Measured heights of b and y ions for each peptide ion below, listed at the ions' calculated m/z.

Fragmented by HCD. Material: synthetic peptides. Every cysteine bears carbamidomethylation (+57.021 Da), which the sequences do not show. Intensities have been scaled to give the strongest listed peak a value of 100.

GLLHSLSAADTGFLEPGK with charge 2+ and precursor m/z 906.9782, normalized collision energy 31
147.113 8 y1
171.113 2 b2
204.134 13 y2
301.187 100 y3
421.256 18 b4
430.230 10 y4
508.288 16 b5
543.314 5 y5
553.280 3 y11²⁺
562.291 2 b12²⁺
621.372 11 b6
690.382 5 y6
708.404 7 b7
747.404 4 y7
756.888 6 b15²⁺
765.383 14 y15²⁺
779.441 5 b8
821.925 3 y16²⁺
848.451 9 y8
850.478 5 b9
963.478 4 y9
965.505 9 b10
1034.515 6 y10
1066.553 2 b11
1105.552 9 y11
1123.574 6 b12
1192.584 14 y12
1270.643 8 b13
1305.668 8 y13
1383.727 5 b14
1392.701 14 y14
1512.769 13 b15
1529.759 3 y15

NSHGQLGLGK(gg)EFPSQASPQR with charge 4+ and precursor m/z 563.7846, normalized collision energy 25
175.119 4 y1
200.619 13 y3²⁺
244.135 9 y4²⁺
262.614 1 b5²⁺
279.653 2 y5²⁺
303.178 2 y2
319.156 2 b6²⁺
343.683 7 y6²⁺
347.667 6 b7²⁺
400.230 57 y3
404.209 11 b8²⁺
432.720 4 b9²⁺
435.725 17 y8²⁺
461.565 3 b12³⁺
487.262 59 y4
493.916 6 b13³⁺
509.259 7 y9²⁺
522.927 10 b14³⁺
524.221 14 b5
553.789 10 b10²⁺
558.299 100 y5
565.613 4 b15³⁺
589.292 10 b16³⁺
618.310 19 b11²⁺
637.305 16 b6
684.352 2 y18³⁺
686.358 29 y6
691.844 80 b12²⁺
694.327 36 b7
694.849 5 y11²⁺
713.363 3 y19³⁺
723.360 32 y12²⁺
740.371 4 b13²⁺
773.390 14 y7
779.902 7 y13²⁺
783.887 23 b14²⁺
807.411 21 b8
808.413 14 y14²⁺
847.916 19 b15²⁺
864.432 5 b9
870.443 12 y8
883.434 9 b16²⁺
1017.511 2 y9
1106.570 1 b10
1146.554 2 y10

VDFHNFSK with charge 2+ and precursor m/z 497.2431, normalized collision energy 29
147.113 23 y1
215.103 33 b2
234.145 21 y2
316.661 34 y5²⁺
362.171 2 b3
381.213 7 y3
390.195 100 y6²⁺
447.709 81 y7²⁺
495.256 49 y4
499.230 10 b4
613.273 13 b5
632.315 60 y5
760.341 12 b6
779.383 51 y6
847.373 9 b7
894.410 68 y7

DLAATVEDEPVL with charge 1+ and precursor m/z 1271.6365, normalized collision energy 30
229.118 28 b2
231.170 18 y2
300.155 53 b3
328.223 100 y3
371.193 24 b4
457.266 8 y4
472.240 46 b5
571.309 24 b6
700.351 19 b7
815.378 29 b8
944.421 13 b9

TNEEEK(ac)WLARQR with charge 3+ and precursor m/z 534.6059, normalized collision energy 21
216.098 19 b2
265.662 2 y4²⁺
322.204 2 y5²⁺
345.140 5 b3
415.243 5 y6²⁺
474.183 1 b4
500.296 11 y7²⁺
564.817 28 y8²⁺
629.339 34 y9²⁺
693.860 100 y10²⁺
750.881 16 y11²⁺

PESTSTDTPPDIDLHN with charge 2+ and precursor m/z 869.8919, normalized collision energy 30
133.061 3 y1
227.103 32 b2
270.120 28 y2
314.135 26 b3
383.204 16 y3
415.182 11 b4
498.231 12 y4
502.214 5 b5
603.262 3 b6
611.315 12 y5
718.289 22 b7
726.342 4 y6
803.865 2 b15²⁺
819.337 12 b8
823.394 17 y7
916.389 2 b9
920.447 100 y8
1021.495 22 y9
1128.469 4 b11
1136.522 11 y10
1237.570 13 y11
1241.553 2 b12
1324.602 11 y12
1356.580 6 b13
1425.649 4 y13
1469.664 3 b14
1512.681 11 y14

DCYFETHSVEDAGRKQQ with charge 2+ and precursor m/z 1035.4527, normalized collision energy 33
147.076 8 y1
276.065 74 b2
403.230 10 y3
439.128 58 b3
559.331 10 y4
586.197 16 b4
616.353 16 y5
627.813 24 y11²⁺
678.337 22 y12²⁺
687.390 92 y6
742.858 14 y13²⁺
802.417 30 y7
897.924 22 y15²⁺
898.389 14 b15²⁺
931.459 54 y8
962.418 12 b16²⁺
977.939 30 y16²⁺
1030.528 48 y9
1040.378 14 b8
1117.560 100 y10
1139.446 6 b9
1254.619 54 y11
1268.489 8 b10
1355.666 26 y12
1383.516 10 b11
1484.709 10 y13

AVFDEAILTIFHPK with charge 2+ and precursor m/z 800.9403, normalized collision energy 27
147.113 2 y1
171.113 31 b2
244.166 43 y2
318.181 8 b3
381.224 24 y3
433.208 11 b4
520.319 1 y9²⁺
528.293 25 y4
562.251 15 b5
584.840 4 y10²⁺
633.288 42 b6
641.377 28 y5
642.353 11 y11²⁺
715.888 48 y12²⁺
742.425 70 y6
746.372 26 b7
765.422 5 y13²⁺
855.509 100 y7
859.456 9 b8
960.504 4 b9
968.593 54 y8
1039.630 41 y9
1168.672 16 y10
1220.656 2 b11
1283.699 23 y11
1357.715 8 b12
1430.768 18 y12

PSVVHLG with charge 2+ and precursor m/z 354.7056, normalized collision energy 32
185.092 25 b2
189.123 24 y2
260.648 28 b5²⁺
284.160 53 b3
326.182 100 y3
383.229 34 b4
425.251 19 y4
520.288 23 b5
524.319 7 y5
611.351 30 y6

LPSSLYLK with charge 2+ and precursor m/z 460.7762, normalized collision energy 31
147.113 13 y1
211.144 7 b2
260.197 11 y2
385.208 7 b4
404.234 100 y7²⁺
423.260 11 y3
498.292 1 b5
536.344 6 y4
623.376 19 y5
661.356 6 b6
710.408 69 y6
807.461 46 y7

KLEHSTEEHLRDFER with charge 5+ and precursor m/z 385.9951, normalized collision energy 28
175.119 28 y1
304.162 6 y2
324.839 28 y7³⁺
361.683 20 y5²⁺
367.853 7 y8³⁺
371.229 2 b3
410.867 1 y9³⁺
418.225 100 y6²⁺
444.549 9 y10³⁺
451.230 21 y3
473.560 10 y11³⁺
486.754 56 y7²⁺
519.246 31 y12³⁺
551.275 47 y8²⁺
562.261 6 y13³⁺
566.257 12 y4
615.797 58 y9²⁺
666.321 24 y10²⁺
709.837 41 y11²⁺

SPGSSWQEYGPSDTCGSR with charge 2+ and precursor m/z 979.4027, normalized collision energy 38
175.119 13 y1
185.092 17 b2
242.114 34 b3
262.151 2 y2
319.172 10 y3
329.146 17 b4
416.178 8 b5
479.203 11 y4
580.251 83 y5
602.257 4 b6
695.278 10 y6
730.315 4 b7
782.310 4 y7
859.358 6 b8
879.362 41 y8
936.384 100 y9
1099.447 65 y10
1228.490 37 y11
1356.548 22 y12
1542.628 9 y13
1629.660 4 y14

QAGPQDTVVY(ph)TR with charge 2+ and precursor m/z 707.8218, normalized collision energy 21
175.119 7 y1
200.103 19 b2
257.124 6 b3
276.167 26 y2
354.177 9 b4
482.236 2 b5
519.196 83 y3
579.763 47 y9²⁺
597.263 9 b6
608.274 100 y10²⁺
618.265 71 y4
643.792 13 y11²⁺
698.310 30 b7
717.333 44 y5
797.379 5 b8
818.381 38 y6
896.447 9 b9
933.408 37 y7
1061.466 2 y8
1139.477 3 b10
1158.519 14 y9
1215.541 29 y10